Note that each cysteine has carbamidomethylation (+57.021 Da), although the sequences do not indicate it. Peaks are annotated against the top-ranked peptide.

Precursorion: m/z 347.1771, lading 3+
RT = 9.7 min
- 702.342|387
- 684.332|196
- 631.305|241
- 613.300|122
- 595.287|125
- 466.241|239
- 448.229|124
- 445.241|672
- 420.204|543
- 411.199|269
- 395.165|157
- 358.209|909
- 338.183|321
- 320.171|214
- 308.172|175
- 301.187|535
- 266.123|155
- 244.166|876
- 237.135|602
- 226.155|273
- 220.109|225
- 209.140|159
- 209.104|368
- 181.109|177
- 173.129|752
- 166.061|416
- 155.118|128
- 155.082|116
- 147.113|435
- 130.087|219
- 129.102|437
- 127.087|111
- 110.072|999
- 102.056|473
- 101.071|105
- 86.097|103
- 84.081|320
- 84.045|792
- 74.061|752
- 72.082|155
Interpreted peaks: {"y1": 147.113, "y1^2": 74.061, "y2": 244.166, "y3": 301.187, "y4": 358.209, "y5": 445.241, "y7": 631.305, "y8": 702.342, "y9^2": 420.204, "b3": 338.183, "b5": 466.241, "b6": 595.287, "y1-H2O": 129.102, "y1-NH3": 130.087, "y2-H2O": 226.155, "y7-H2O": 613.300, "y8-H2O": 684.332, "y9-H2O^2": 411.199, "b3-H2O": 320.171, "b5-H2O": 448.229, "a2": 173.129, "int GP-CO": 127.087, "int GP": 155.082, "int HA-CO": 181.109, "int HA": 209.104, "int VH-CO": 209.140, "int VH": 237.135, "int HAG": 266.123, "int VHA": 308.172, "int HAGE": 395.165, "imm V": 72.082, "imm E-H2O": 84.045, "imm K-NH3": 84.081, "imm E": 102.056, "imm H": 110.072}
Interpretation: TVHAGESGGPK (0.99)
Modified residues: none | Formula: C43H70N14O16 | Precursor error: +0.0 ppm | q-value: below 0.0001 | From protein: adenosine deaminase (adah-1, H2KYI5) | Protein's organism: Caenorhabditis elegans | Neutral mass: 1038.509 Da | Residues the ladder does not order: T1-V2

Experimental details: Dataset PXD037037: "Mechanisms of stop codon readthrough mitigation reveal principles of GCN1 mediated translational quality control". The study's record names Caenorhabditis elegans and Homo sapiens. The peptides result from digestion with trypsin. Peptides were fragmented with HCD and the spectra were recorded on Q Exactive HF.